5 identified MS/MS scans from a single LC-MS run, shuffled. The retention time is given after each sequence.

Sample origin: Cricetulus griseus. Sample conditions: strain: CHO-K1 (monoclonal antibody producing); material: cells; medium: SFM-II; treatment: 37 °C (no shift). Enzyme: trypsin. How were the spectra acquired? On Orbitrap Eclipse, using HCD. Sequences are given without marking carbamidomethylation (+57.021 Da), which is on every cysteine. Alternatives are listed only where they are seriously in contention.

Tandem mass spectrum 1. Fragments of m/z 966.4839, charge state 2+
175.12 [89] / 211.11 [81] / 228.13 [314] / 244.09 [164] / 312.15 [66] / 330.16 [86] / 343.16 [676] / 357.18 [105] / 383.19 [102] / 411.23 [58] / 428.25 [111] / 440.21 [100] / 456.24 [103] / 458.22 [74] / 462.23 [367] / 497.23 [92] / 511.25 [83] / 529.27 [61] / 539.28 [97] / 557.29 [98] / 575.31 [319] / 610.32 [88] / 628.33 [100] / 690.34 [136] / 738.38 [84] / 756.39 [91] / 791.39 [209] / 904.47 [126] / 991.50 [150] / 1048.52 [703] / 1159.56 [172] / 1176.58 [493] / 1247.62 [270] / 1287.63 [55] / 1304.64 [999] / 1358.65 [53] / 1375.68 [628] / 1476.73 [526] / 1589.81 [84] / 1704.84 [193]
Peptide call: VQDLTAGAQGSLTDIGTER, probability 0.99
Peaks accounted for:
* 175.12 = y1
* 211.11 = b2-NH3
* 228.13 = b2
* 244.09 = QD internal
* 312.15 = DLT-H2O internal
* 330.16 = DLT internal
* 343.16 = b3
* 357.18 = QDL internal
* 428.25 = a4
* 456.24 = b4
* 458.22 = QDLT internal
* 462.23 = y4
* 539.28 = b5-H2O
* 557.29 = b5
* 575.31 = y5
* 610.32 = b6-H2O
* 628.33 = b6
* 690.34 = y6
* 738.38 = b8-H2O
* 756.39 = b8
* 791.39 = y7
* 904.47 = y8
* 991.50 = y9
* 1048.52 = y10
* 1159.56 = y11-NH3
* 1176.58 = y11
* 1247.62 = y12
* 1304.64 = y13
* 1358.65 = y14-NH3
* 1375.68 = y14
* 1476.73 = y15
* 1589.81 = y16
* 1704.84 = y17
Elution time: 77.1 minutes

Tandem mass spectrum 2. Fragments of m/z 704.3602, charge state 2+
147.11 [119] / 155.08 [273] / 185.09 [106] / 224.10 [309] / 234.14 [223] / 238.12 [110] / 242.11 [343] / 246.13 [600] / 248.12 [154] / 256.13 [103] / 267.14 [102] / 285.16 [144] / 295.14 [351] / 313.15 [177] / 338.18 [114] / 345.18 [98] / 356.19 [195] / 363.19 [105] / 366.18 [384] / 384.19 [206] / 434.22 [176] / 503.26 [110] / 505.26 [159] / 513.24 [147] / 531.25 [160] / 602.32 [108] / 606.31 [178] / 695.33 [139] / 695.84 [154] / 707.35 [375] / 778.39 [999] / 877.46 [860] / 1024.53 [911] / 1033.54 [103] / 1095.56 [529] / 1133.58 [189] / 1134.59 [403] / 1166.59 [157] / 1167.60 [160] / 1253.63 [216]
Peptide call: GPSAAFVATTAAESK, probability 0.99
Peaks accounted for:
* 147.11 = y1
* 155.08 = b2
* 185.09 = PS internal
* 224.10 = b3-H2O
* 234.14 = y2
* 238.12 = PSA-H2O internal
* 242.11 = b3
* 256.13 = PSA internal
* 285.16 = a4
* 295.14 = b4-H2O
* 313.15 = b4
* 345.18 = y3-H2O
* 356.19 = a5
* 363.19 = y3
* 366.18 = b5-H2O
* 384.19 = b5
* 434.22 = y4
* 503.26 = a6
* 505.26 = y5
* 513.24 = b6-H2O
* 531.25 = b6
* 606.31 = y6
* 695.84 = prec-NH3++
* 707.35 = y7
* 778.39 = y8
* 877.46 = y9
* 1024.53 = y10
* 1095.56 = y11
* 1166.59 = y12
* 1167.60 = y12 isotope
* 1253.63 = y13
Elution time: 57.9 minutes

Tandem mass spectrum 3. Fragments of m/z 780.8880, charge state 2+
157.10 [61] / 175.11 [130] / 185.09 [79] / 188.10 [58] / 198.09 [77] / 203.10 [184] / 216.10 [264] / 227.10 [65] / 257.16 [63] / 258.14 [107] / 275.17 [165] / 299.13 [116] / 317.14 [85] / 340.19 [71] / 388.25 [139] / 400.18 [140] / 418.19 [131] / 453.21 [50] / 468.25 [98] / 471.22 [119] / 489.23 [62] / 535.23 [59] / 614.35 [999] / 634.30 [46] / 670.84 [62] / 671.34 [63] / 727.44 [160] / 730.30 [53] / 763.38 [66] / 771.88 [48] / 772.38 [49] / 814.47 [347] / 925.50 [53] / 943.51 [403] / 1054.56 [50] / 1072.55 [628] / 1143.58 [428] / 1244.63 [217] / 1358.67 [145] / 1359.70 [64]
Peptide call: TTNTAEESLPEIQK, probability 0.99
Peaks accounted for:
* 175.11 = a2
* 185.09 = b2-H2O
* 188.10 = TN-CO internal
* 198.09 = TN-H2O internal
* 203.10 = b2
* 216.10 = TN internal
* 227.10 = PE internal
* 257.16 = y2-H2O
* 258.14 = y2-NH3
* 275.17 = y2
* 299.13 = b3-H2O
* 317.14 = b3
* 340.19 = LPE internal
* 388.25 = y3
* 400.18 = b4-H2O
* 418.19 = b4
* 468.25 = PEIQ internal
* 471.22 = b5-H2O
* 489.23 = b5
* 614.35 = y5
* 670.84 = y12-H2O++
* 671.34 = y12-H2O++ isotope
* 771.88 = prec-H2O++
* 772.38 = prec-NH3++
* 814.47 = y7
* 925.50 = y8-H2O
* 943.51 = y8
* 1072.55 = y9
* 1143.58 = y10
* 1244.63 = y11
* 1358.67 = y12
Elution time: 57.3 minutes

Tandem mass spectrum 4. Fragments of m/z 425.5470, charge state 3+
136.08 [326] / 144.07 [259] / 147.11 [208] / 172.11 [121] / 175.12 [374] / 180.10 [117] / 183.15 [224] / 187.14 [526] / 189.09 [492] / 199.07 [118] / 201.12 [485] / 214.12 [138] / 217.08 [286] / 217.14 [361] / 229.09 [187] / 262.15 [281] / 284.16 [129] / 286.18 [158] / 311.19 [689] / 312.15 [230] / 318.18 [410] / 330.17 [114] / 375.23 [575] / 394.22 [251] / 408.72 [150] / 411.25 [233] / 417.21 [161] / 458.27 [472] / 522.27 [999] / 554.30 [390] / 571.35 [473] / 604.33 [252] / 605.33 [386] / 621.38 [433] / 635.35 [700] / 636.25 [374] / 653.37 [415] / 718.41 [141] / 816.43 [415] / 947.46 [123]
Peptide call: VNNMYVEHLR, probability 0.99
Peaks accounted for:
* 136.08 = immonium Y
* 175.12 = y1
* 214.12 = b2
* 318.18 = y5-H2O++
* 408.72 = y6++
* 554.30 = y4
* 653.37 = y5
* 816.43 = y6
Another precursor seems to contribute: DTLM[Oxidation]ISR (2+), giving b2 217.08, y2 262.15, b3 330.17, y3 375.23, y4 522.27, y5 635.35
Elution time: 44.5 minutes

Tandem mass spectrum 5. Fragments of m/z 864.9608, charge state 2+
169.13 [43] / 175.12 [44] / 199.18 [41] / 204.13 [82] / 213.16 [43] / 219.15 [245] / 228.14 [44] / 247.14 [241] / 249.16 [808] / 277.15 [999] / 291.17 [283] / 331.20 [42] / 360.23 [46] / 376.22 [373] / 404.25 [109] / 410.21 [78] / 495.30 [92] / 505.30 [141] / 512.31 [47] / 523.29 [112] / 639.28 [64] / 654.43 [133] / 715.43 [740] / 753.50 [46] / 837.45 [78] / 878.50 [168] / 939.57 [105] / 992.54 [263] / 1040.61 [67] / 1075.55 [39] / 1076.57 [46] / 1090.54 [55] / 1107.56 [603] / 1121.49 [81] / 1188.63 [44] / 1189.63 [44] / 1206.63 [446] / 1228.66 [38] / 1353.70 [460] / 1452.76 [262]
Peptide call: YIVFVDNYPLTISGK, probability 0.99
Peaks accounted for:
* 204.13 = y2
* 213.16 = IV internal
* 219.15 = VF-CO internal
* 247.14 = VF internal
* 249.16 = a2
* 277.15 = b2
* 291.17 = y3
* 360.23 = IVF internal
* 376.22 = b3
* 404.25 = y4
* 495.30 = a4
* 505.30 = y5
* 523.29 = b4
* 715.43 = y7
* 878.50 = y8
* 992.54 = y9
* 1090.54 = y10-NH3
* 1107.56 = y10
* 1188.63 = y11-H2O
* 1189.63 = y11-H2O isotope
* 1206.63 = y11
* 1353.70 = y12
* 1452.76 = y13
Elution time: 109.1 minutes